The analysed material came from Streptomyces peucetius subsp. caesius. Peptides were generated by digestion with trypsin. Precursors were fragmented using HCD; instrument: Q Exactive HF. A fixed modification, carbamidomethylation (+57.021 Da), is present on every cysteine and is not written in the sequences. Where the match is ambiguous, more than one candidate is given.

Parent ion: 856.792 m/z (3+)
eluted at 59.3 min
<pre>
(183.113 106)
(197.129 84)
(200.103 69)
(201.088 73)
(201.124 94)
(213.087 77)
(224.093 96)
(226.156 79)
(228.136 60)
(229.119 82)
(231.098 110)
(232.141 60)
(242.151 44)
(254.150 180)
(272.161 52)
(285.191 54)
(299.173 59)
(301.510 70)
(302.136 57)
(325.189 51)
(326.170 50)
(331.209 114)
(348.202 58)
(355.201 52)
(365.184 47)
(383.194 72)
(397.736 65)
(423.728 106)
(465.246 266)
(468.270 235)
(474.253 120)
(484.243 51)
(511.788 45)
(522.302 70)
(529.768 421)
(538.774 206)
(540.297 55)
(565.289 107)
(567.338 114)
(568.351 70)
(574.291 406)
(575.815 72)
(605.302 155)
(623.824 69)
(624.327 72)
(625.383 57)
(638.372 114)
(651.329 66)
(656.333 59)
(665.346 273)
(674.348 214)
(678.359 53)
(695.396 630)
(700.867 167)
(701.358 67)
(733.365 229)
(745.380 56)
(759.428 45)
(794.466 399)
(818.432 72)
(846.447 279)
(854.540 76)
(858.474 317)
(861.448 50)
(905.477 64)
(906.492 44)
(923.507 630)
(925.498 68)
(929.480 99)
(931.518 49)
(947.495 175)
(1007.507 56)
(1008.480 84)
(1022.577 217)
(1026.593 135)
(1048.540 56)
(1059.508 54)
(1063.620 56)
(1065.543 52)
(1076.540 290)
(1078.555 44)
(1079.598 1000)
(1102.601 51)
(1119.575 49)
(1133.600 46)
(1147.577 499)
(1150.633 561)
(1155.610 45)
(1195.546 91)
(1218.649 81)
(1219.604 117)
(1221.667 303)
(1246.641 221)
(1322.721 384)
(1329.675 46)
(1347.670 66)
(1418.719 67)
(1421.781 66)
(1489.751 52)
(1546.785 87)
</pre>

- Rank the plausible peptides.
  RFTAEQLTEAVTAAGVEVGAVHGVR
ID confidence: 0.99

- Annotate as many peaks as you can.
  183.113: int VT-H2O; 200.103: int AAG; 201.088: int AE; 201.124: int VT; 213.087: int TE-H2O; 228.136: int AGV; 229.119: int VE; 231.098: int TE; 242.151: int QL; 254.150: int AVT-H2O; 272.161: int AVT; 299.173: int AAGV; 302.136: int TAE; 331.209: y3+; 348.202: y7++; 397.736: y8++; 423.728: b7++; 465.246: b8-H2O++; 468.270: y4+; 474.253: b8++; 511.788: y10++; 529.768: b9-H2O++; 538.774: b9++; 540.297: y11++; 565.289: b10-H2O++; 567.338: y5+; 574.291: b10++; 575.815: y12++; 605.302: b5+; 623.824: b11++; 624.327: b11++ iso1; 638.372: y6+; 665.346: b12-H2O++; 674.348: b12++; 678.359: y7-NH3+; 695.396: y7+; 700.867: b13-H2O++; 701.358: b13-NH3++; 733.365: b6+; 745.380: b14++; 794.466: y8+; 846.447: b7+; 906.492: y9-NH3+; 923.507: y9+; 929.480: b8-H2O+; 947.495: b8+; 1022.577: y10+; 1048.540: a9+; 1059.508: b9-NH3+; 1076.540: b9+; 1079.598: y11+; 1119.575: b22++; 1133.600: y12-NH3+; 1147.577: b10+; 1150.633: y12+; 1218.649: a11+; 1221.667: y13+; 1246.641: b11+; 1322.721: y14+; 1329.675: b12-H2O+; 1418.719: b13+; 1421.781: y15+; 1489.751: b14+; 1546.785: b15+

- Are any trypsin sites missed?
  The enzyme failed to cut after R1, giving a count of 1.